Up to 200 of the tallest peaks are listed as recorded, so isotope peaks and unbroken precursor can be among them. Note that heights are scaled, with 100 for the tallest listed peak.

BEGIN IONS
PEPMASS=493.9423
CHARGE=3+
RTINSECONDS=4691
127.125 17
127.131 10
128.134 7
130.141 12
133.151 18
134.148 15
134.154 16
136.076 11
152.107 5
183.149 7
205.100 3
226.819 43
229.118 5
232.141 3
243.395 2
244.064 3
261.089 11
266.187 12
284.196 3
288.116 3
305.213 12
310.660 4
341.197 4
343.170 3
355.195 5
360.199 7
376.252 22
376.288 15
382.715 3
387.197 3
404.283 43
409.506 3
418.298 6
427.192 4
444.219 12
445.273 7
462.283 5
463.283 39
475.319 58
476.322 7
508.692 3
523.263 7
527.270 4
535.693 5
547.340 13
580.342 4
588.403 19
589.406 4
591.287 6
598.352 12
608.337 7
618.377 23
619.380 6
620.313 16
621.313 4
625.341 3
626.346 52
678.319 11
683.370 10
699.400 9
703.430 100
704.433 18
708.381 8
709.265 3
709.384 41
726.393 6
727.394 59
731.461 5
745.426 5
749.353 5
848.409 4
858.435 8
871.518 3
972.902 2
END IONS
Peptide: (+304.21)-LEALASFGPDR, probability 0.90
Chemical formula: C60[13C]7H107N15[15N]2O20 | Bonds covered: 8 of 10 | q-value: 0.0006 | Protein match: Succinyl-diaminopimelate desuccinylase (dapE, Q6MRF8) | Protein positions: 117-127 | Organism: Bdellovibrio bacteriovorus
Labelled peaks: reporter ion 127.125; reporter ion 127.131; reporter ion 128.134; reporter ion 130.141; reporter ion 133.151; reporter ion 134.148; reporter ion 134.154; tag ion 305.213; y3 387.197; b1 418.298; y4-NH3 427.192; y4 444.219; b2 547.340; y5 591.287; b3 618.377; b3 iso1 619.380; y6 678.319; b4 731.461; y7 749.353; b6-H2O 871.518

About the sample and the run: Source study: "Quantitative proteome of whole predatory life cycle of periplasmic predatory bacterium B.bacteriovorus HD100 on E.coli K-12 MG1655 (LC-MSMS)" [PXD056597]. The sample under study is from Bdellovibrio bacteriovorus HD100. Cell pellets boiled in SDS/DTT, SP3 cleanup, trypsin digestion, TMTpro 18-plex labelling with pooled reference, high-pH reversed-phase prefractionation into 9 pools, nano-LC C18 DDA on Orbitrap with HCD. Recorded for this sample: strain: HD100 and K-12 MG1655; material: cell pellet; genotype: wild type; medium: Ca/HEPES buffer. Peptides were produced with trypsin as the protease. Data were collected on Orbitrap Fusion Lumos.